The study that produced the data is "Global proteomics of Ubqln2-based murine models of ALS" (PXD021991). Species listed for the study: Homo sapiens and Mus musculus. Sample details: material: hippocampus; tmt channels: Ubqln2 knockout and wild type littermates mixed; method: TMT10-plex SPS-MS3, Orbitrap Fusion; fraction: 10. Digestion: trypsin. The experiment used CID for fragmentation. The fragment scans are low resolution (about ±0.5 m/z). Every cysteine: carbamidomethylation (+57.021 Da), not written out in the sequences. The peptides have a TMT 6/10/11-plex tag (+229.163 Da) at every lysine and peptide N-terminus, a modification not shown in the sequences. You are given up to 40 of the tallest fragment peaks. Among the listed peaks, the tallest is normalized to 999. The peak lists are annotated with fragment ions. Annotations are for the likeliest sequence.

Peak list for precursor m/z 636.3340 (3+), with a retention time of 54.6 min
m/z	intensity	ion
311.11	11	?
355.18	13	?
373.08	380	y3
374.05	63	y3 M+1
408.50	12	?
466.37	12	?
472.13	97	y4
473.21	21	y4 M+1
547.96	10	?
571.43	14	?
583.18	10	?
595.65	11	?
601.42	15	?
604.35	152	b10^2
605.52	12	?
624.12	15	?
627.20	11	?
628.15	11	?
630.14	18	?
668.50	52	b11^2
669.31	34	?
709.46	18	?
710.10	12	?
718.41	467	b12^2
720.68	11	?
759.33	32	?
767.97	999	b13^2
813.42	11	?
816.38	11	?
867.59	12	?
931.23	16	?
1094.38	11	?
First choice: AASQSAADYNQVVPTR (highly likely, 90%)
Formula: C78[13C]4H132N23[15N]O28 | Calculated monoisotopic mass: 1905.9747 Da | Precursor mass error: +2.8 ppm | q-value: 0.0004 | Protein match: Rho GTPase-activating protein 21 (Arhgap21, Q6DFV3) | Species: Mus musculus